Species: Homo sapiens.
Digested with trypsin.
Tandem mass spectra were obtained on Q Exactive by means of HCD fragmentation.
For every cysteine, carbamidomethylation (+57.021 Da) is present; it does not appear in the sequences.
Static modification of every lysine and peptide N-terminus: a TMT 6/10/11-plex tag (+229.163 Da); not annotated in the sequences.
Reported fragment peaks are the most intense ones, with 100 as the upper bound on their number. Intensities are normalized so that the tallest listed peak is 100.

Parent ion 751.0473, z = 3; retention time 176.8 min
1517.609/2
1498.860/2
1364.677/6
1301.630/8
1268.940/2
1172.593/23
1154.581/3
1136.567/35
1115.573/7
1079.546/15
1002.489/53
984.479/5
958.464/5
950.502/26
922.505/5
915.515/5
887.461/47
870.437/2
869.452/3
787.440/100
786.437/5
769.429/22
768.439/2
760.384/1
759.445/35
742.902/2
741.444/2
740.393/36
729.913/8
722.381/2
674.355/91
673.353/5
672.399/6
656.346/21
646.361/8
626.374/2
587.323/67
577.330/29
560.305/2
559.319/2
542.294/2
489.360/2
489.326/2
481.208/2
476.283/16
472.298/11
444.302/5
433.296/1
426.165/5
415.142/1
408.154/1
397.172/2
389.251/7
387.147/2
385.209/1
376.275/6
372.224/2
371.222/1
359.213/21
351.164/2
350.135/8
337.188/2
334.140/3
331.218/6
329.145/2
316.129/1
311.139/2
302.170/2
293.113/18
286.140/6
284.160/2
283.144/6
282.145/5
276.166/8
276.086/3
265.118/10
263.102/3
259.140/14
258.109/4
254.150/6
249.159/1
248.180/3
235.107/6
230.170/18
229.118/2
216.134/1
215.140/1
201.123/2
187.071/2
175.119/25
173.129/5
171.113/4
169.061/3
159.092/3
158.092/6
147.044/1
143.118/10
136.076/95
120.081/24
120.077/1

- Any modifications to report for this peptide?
  Negative.

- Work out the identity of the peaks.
  y1 (175.119), y2 (276.166), y3 (389.251), y4 (476.283), y5 (577.330), y6 (740.393), y7 (887.461), y8 (1002.489), y9 (1115.573), y10 (1172.593), y11 (1301.630), b1 (359.213), b2 (472.298), b3 (587.323), b4 (674.355), b5 (787.440), b6 (950.502), b7 (1079.546), b8 (1136.567), b10 (1364.677), y1-NH3 (158.092), y2-NH3 (259.140), y3-NH3 (372.224), y5-NH3 (560.305), y6-H2O (722.381), y7-H2O (869.452), y7-NH3 (870.437), y8-H2O (984.479), y10-H2O (1154.581), b4-H2O (656.346), b5-H2O (769.429), a1 (331.218), a2 (444.302), a4 (646.361), a5 (759.445), a6 (922.505), internal-GI-CO (143.118), internal-EG-H2O (169.061), internal-GI (171.113), internal-SL-CO (173.129), internal-EG (187.071), internal-SL (201.123), internal-IT (215.140), internal-ID (229.118), internal-DF-CO (235.107), internal-DF (263.102), internal-YT (265.118), internal-FY-CO (283.144), internal-TSI-H2O (284.160), internal-GID (286.140), internal-YE (293.113), internal-TSI (302.170), internal-FY (311.139), internal-YEG (350.135), internal-DFY (426.165), imm(F) (120.081), imm(Y) (136.076), whole tag (230.170)

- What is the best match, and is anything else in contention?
  EIDSLYEGIDFYTSITR
Estimated probability: 99%

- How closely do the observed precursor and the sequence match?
  By calculation the m/z is 751.0492, which means an error of -2.6 ppm.

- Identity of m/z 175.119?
  What appears at m/z 175.119 is y1, namely the last residue (R), charge 1+.